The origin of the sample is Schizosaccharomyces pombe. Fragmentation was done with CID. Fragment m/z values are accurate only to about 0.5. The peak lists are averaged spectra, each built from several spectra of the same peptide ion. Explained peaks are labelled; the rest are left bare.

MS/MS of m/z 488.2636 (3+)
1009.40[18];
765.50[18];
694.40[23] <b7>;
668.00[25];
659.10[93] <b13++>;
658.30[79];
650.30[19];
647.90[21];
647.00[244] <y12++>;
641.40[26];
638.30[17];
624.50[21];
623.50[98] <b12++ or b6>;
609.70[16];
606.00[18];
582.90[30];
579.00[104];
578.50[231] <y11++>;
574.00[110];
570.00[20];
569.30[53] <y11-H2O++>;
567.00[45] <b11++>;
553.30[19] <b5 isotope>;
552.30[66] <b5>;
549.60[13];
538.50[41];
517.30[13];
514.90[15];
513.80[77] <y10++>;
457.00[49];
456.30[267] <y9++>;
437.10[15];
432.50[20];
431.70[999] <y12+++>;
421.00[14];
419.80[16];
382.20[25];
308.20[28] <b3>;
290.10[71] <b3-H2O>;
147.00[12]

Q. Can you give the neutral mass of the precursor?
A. Evaluating 3 × (m/z − 1.00728) gives 1461.769 Da.

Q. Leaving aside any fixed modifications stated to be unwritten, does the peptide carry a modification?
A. Modifications to report: none.

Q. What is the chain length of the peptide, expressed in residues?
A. The peptide has 14 residues.

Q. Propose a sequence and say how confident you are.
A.
* GIHEDAANRPALAK	99%

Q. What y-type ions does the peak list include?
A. y9, y10, y11 and y12.